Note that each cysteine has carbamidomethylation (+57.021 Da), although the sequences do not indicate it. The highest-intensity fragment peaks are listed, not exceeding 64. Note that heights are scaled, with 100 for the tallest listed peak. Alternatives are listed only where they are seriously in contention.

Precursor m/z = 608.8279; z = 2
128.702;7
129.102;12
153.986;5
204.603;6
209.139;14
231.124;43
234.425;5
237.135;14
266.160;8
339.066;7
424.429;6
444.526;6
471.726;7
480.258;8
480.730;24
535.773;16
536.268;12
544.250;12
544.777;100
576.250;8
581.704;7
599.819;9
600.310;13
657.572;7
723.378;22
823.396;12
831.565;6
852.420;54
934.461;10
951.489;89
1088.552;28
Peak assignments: y5 at 723.38, y6 +E at 852.42, y7 +V at 951.49, y8 +H at 1088.55, y8(2+) at 544.78, b2 +KH at 266.16, b8(2+) at 535.77, y1-H2O at 129.10, y7-NH3 at 934.46, y8-NH3(2+) at 536.27, p-H2O(2+) at 599.82, p-NH3(2+) at 600.31, int HV-CO at 209.14, int HV at 237.14
Interpretation: KHVEYREQK (0.99)
Modified residues: none; Formula: C53H85N17O16; Precursor error: +4.3 ppm; Intensity explained: 70%; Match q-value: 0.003; Species: Trichoplusia ni

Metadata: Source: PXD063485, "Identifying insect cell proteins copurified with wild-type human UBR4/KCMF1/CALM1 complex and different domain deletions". Sample source (organism): Trichoplusia ni. Sample details: strain: High Five cells; material: purified recombinant human UBR4/KCMF1/CALM1 complex with copurified insect proteins; extract: HisTrap affinity and size-exclusion purification. enzyme=trypsin. Which instrument and fragmentation? Orbitrap Exploris 480 and HCD.